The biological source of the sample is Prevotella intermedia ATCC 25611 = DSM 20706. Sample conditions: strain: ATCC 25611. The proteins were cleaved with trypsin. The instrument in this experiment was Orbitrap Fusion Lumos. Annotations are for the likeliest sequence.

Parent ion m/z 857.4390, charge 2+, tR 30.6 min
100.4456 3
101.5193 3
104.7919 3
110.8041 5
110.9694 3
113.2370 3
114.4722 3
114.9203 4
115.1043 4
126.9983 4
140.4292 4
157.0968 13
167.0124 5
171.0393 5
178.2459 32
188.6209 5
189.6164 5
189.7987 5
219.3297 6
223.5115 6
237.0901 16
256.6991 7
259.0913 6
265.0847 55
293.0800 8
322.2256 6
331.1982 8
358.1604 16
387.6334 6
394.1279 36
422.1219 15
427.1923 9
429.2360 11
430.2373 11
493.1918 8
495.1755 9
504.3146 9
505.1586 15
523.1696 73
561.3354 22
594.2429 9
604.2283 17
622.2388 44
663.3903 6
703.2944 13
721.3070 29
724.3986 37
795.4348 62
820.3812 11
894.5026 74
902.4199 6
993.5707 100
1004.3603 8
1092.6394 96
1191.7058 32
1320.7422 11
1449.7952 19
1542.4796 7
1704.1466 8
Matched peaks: {"504.31": "y4", "561.34": "y5", "724.40": "y6", "795.43": "y7", "894.50": "y8", "993.57": "y9", "1092.64": "y10", "1191.71": "y11", "1320.74": "y12", "1449.80": "y13", "265.08": "b2", "394.13": "b3", "523.17": "b4", "622.24": "b5", "721.31": "b6", "820.38": "b7", "505.16": "b4-H2O", "604.23": "b5-H2O", "703.29": "b6-H2O", "237.09": "a2", "495.18": "a4", "594.24": "a5", "259.09": "EE internal", "293.08": "M(diox)E internal", "358.16": "EEV internal", "422.12": "M(diox)EE internal"}
Possible peptides:
  TM(diox)EEVVVVAYGTQKK	probable
PTMs: dioxidation on M2
Calculated mass: 1712.8655 Da
Precursor mass error: -1.2 ppm
Intensity explained: 79%
Neutral mass: 1712.863 Da
Order taken from the database: T1-M2, T12-K15